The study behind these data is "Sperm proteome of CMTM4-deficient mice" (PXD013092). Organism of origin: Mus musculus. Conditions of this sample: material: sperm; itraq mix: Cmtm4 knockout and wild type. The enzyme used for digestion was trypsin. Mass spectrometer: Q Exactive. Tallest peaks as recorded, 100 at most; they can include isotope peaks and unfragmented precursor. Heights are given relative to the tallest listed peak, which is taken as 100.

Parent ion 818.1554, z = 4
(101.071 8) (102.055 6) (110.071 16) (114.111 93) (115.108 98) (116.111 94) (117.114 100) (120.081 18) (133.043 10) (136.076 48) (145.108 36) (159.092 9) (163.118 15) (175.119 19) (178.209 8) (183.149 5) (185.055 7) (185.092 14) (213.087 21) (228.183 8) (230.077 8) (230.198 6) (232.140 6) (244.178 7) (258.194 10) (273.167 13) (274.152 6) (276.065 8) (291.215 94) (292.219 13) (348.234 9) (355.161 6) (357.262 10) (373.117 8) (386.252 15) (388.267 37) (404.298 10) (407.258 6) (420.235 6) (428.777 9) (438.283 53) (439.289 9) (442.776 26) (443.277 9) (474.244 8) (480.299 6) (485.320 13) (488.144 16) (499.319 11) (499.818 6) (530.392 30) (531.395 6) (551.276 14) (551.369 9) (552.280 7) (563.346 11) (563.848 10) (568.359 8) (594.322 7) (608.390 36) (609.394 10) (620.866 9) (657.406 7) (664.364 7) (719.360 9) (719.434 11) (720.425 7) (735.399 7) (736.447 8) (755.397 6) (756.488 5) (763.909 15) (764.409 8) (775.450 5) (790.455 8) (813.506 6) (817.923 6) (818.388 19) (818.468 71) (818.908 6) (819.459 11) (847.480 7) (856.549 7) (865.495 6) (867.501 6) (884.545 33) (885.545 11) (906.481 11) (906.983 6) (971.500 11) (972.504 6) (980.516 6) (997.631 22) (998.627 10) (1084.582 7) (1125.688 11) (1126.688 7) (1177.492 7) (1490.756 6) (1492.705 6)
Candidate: (itraq4)-IK(itraq4)PEGAIQN(deam)NDGLYDPDC(cam)DEQGLFK(itraq4) 75%; alternatively (itraq4)-IK(itraq4)PEGAIQNN(deam)DGLYDPDC(cam)DEQGLFK(itraq4) 25%
The doubt is over which residue is modified.
Protein match: Epithelial cell adhesion molecule (Epcam, Q99JW5)
Protein's organism: Mus musculus
Precursor neutral mass: 3268.592 Da
Annotation under the best match:
101.071 → imm(Q)
102.055 → imm(E)
114.111 → tag reporter
115.108 → tag reporter
116.111 → tag reporter
117.114 → tag reporter
120.081 → imm(F)
133.043 → imm(C(cam))
136.076 → imm(Y)
145.108 → cleaved tag
185.092 → internal DP-CO
213.087 → internal DP
230.077 → internal N(deam)N
230.198 → a1
258.194 → b1
276.065 → internal DC(cam)
291.215 → y1
292.219 → y1 isotope
355.161 → internal PEGA
373.117 → internal PDC(cam)
407.258 → b5++
438.283 → y2
439.289 → y2 isotope
442.776 → b6++
443.277 → b6++ isotope
488.144 → internal DPDC(cam)
499.319 → b7++
499.818 → b7++ isotope
530.392 → b2
531.395 → b2 isotope
551.369 → y3
563.346 → b8++
563.848 → b8++ isotope
608.390 → y4
609.394 → y4 isotope
620.866 → b9++
735.399 → b11++
736.447 → y5
755.397 → b12-NH3++
756.488 → b4
763.909 → b12++
764.409 → b12++ isotope
813.506 → b5
847.480 → y6-H2O
856.549 → a6
865.495 → y6
884.545 → b6
885.545 → b6 isotope
980.516 → y7
997.631 → b7
998.627 → b7 isotope
1125.688 → b8
1126.688 → b8 isotope